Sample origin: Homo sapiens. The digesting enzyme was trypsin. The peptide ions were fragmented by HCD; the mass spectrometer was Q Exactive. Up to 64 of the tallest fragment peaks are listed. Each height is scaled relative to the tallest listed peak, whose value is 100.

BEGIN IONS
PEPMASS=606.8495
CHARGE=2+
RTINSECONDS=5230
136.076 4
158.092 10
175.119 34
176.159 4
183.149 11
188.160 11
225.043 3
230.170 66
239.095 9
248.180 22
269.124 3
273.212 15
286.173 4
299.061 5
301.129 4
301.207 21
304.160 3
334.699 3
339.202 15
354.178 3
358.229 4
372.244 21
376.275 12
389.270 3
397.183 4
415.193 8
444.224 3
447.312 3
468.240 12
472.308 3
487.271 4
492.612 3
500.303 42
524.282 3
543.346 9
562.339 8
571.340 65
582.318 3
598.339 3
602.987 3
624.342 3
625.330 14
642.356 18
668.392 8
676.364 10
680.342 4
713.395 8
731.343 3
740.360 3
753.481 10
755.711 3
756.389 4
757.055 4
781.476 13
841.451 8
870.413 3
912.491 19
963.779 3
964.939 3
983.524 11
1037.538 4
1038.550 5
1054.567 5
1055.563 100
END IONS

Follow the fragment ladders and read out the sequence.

At charge 2+, a precursor m/z of 606.8495 gives a neutral mass of 1211.684 Da.

For the y series, read from the C-terminus and start from water plus a proton (19.018):
y1 175.119: +156.101 = R
y2 304.160: +129.041 = E
y ion 642.356: +338.196 = residues left unassigned
y ion 713.395: +71.039 = A
y ion 841.451: +128.056 = Q
y ion 912.491: +71.040 = A
Last y ion to whole peptide (MH+): 300.20 = A with the terminal +229.16

b ladder as read from the N-terminus, with a proton (1.007) as the base:
b1 301.207: +300.200 = A with the terminal +229.16
b2 372.244: +71.037 = A
b3 500.303: +128.059 = Q
b4 571.340: +71.037 = A
b5 668.392: +97.052 = P
b6 781.476: +113.084 = L/I
MH+ minus water minus the last b ion: 413.21 = residues left unassigned

Joining the ladders at b 781.476 and y 304.160: 128.06 = Q

matched_peptide = [TMT6plex]-AAQAPIQER; calculated_mass = 1211.683 Da. Telling L from I takes more than these masses.

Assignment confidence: 99%
Fragment ions: 158.092: y1-NH3, 175.119: y1, 230.170: intact tag, 273.212: a1, 301.207: b1, 304.160: y2, 339.202: internal-PIQ, 372.244: b2, 415.193: y3-NH3, 472.308: a3, 500.303: b3, 543.346: a4, 571.340: b4, 598.339: precursor-NH3^2+, 624.342: y5-H2O, 625.330: y5-NH3, 642.356: y5, 668.392: b5, 713.395: y6, 753.481: a6, 781.476: b6, 841.451: y7, 912.491: y8